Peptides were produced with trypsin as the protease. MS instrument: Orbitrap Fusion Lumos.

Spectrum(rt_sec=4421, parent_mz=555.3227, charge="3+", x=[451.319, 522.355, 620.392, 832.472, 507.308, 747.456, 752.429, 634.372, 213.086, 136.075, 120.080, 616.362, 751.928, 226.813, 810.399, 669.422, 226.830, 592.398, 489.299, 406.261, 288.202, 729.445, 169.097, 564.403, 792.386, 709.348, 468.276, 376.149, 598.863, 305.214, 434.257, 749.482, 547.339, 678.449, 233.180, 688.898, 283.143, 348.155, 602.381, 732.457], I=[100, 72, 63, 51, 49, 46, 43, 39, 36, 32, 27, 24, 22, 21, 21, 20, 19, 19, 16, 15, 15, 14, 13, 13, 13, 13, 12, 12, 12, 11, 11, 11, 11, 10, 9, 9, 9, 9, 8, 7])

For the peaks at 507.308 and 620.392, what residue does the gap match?
The spacing of 113.084 matches leucine or isoleucine (L/I), whose residue mass is 113.084.

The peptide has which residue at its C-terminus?
Lysine, i.e. K.

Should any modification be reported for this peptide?
Yes. On the peptide: a TMTpro tag on the N-terminus and a TMTpro tag on K9.

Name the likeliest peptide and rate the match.
  [TMTpro]-TTIPDYFAK[TMTpro] - 99%

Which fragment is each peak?
120.08 (imm F), 136.08 (imm Y), 213.09 (PD internal), 305.21 (intact tag), 376.15 (PDY internal), 406.26 (b1), 451.32 (y1), 489.30 (b2-H2O), 507.31 (b2), 522.36 (y2), 592.40 (a3), 602.38 (b3-H2O), 620.39 (b3), 669.42 (y3), 832.47 (b5)
Probably co-isolated: [TMTpro]-ELSLPAANLK[TMTpro], 3+, precursor 555.35. Ions: 547.34 (b2), 564.40 (y2), 634.37 (b3), 678.45 (y3), 747.46 (b4), 749.48 (y4)